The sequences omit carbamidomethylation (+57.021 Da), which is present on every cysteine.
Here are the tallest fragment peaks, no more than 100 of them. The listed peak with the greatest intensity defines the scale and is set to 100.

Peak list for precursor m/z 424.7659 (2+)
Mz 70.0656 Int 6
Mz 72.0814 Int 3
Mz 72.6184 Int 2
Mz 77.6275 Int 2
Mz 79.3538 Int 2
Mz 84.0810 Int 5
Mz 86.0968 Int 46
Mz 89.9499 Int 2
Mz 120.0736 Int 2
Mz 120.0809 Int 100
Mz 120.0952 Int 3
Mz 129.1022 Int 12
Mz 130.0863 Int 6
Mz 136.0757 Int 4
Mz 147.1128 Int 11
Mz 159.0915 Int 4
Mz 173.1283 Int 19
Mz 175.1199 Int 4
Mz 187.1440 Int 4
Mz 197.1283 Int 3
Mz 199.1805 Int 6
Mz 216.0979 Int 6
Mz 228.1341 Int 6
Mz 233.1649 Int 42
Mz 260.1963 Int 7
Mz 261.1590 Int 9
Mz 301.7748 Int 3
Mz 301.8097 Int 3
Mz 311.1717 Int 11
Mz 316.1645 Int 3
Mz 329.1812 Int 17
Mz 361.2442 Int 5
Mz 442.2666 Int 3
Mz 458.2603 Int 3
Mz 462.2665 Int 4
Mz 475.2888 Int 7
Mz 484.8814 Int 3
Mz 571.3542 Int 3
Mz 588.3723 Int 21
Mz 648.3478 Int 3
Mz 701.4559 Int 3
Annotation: 84.0810 -> K-NH3 immonium, 86.0968 -> L/I immonium, 120.0809 -> F immonium, 129.1022 -> y1-H2O, 130.0863 -> y1-NH3, 147.1128 -> y1, 216.0979 -> int NT, 228.1341 -> int IN, 233.1649 -> a2, 260.1963 -> y2, 261.1590 -> b2, 311.1717 -> int INT-H2O, 329.1812 -> int INT, 361.2442 -> y3, 442.2666 -> int LINT, 458.2603 -> y4-NH3, 475.2888 -> y4, 588.3723 -> y5, 701.4559 -> y6
Match: FLINTIK
Assignment confidence: 0.50
Other contenders: FLINTLK (0.50)
I/L variants: identical fragment masses.

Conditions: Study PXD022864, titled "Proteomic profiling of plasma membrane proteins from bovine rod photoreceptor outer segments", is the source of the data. Organisms in this study: Bos taurus and Mus musculus. The sample: material: retina serial section; section number: 5. The proteins had been digested by trypsin. MS2 spectra: HCD, acquired on Q Exactive HF.